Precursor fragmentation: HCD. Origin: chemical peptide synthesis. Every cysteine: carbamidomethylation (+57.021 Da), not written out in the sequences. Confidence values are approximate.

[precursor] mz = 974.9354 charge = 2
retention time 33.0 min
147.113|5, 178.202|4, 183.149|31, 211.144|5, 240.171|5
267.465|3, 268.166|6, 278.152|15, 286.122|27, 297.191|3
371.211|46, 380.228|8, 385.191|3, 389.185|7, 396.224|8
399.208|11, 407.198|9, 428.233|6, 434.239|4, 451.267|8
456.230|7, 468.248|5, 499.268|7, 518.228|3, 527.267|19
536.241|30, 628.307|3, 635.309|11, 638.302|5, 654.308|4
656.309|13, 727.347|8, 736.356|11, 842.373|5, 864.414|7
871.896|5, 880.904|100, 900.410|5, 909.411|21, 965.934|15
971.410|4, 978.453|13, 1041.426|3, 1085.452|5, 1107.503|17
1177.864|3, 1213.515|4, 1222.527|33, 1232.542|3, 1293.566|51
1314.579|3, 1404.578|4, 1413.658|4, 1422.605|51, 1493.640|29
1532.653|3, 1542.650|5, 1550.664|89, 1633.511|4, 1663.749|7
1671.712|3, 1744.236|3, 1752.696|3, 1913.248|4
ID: MGPIGAEADENQTVEEMK
How sure: very strong
Close rivals: none
Molecular formula: C79H129N21O32S2
Calculated mass: 1947.8554 Da
Cleavages seen: 17 of 17
Ions assigned: y1 147.113, y2 278.152, y3 407.198, y4 536.241, y5 635.309, y6 736.356, y7 864.414, y8 978.453, y9 1107.503, y10 1222.527, y11 1293.566, y12 1422.605, y13 1493.640, y14 1550.664, y15 1663.749, y16++ 880.904, y17++ 909.411, b3 286.122, b4 399.208, b5 456.230, b6 527.267, b7 656.309, b8 727.347, b9 842.373, b10 971.410, b11 1085.452, b12 1213.515, b13 1314.579, b14 1413.658, b15 1542.650, b16 1671.712, y3-H2O 389.185, y4-H2O 518.228, y12-H2O 1404.578, y14-H2O 1532.653, y16-H2O++ 871.896, y17-H2O++ 900.410, b7-H2O 638.302, a4 371.211, a5 428.233, a6 499.268, p-H2O++ 965.934, int PI-CO 183.149, int PI 211.144, int GPI 268.166, int PIGAE 468.248